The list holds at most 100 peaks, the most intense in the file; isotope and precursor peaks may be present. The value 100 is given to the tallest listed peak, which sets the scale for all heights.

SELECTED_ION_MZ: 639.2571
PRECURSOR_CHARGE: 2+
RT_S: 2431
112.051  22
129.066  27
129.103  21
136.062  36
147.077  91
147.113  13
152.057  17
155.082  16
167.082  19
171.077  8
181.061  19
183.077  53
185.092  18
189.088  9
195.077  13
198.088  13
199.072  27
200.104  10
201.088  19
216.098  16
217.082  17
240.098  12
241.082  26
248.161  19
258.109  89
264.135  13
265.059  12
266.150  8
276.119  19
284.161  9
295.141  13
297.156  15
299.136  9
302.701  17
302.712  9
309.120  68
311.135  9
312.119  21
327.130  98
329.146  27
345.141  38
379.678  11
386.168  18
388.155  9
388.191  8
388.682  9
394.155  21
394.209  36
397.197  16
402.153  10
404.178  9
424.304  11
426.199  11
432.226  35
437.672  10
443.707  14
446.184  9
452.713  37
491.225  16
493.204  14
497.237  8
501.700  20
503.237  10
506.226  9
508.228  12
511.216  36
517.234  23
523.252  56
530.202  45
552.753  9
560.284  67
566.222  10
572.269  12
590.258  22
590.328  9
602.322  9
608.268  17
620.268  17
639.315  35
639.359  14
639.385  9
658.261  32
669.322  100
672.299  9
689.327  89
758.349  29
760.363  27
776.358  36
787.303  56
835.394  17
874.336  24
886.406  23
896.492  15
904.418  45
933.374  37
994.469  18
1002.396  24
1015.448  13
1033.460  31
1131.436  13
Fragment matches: y(7) = 669.322 | b(3)-H2O = 327.130 | y(2) = 147.077 | y(3)-H2O = 258.109 | PPAQE internal = 523.252 | PS[+79.9663]PPA internal = 530.202 | b(9)-H3PO4 = 904.418 | b(3) = 345.141 | y(9) = 933.374 | b(8)-H3PO4 = 776.358 | b(5)-H3PO4 = 511.216 | PPAQ internal = 394.209 | PS[+79.9663]PPAQ internal = 658.261 | b(10)-H3PO4 = 1033.460 | y(2)-H2O = 129.066 | b(2)-H2O = 199.072 | AQE internal = 329.146 | b(8) = 874.336 | b(9) = 1002.396 | y(3) = 276.119 | y(4)-H2O = 386.168 | b(6)-H3PO4 = 608.268 | y(9)-H3PO4 = 835.394 | b(2) = 217.082 | PAQ internal = 297.156 | b(10) = 1131.436 | y(6) = 572.269 | PAQE internal = 426.199 | y(4) = 404.178 | AQE-H2O internal = 311.135 | a(2) = 189.088 | PAQEA internal = 497.237 | PPA internal = 266.150
Rank 1: ESQPS[+79.9663]PPAQEAG (prob. 0.99)
Modified residues: phosphorylation on S5
Formula: C49H77N14O24P
Share of listed intensity explained: 45%
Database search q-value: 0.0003
Source protein: Microtubule-associated protein 2 (MAP2, P11137)
Position in protein: 625-636
Observed mass: 1276.500 Da
Peptide ends: one end was not made by the enzyme

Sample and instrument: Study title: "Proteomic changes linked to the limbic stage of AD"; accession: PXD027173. Origin (species): Homo sapiens. Protease: trypsin. Peptides were fragmented with HCD and the spectra were recorded on Q Exactive HF.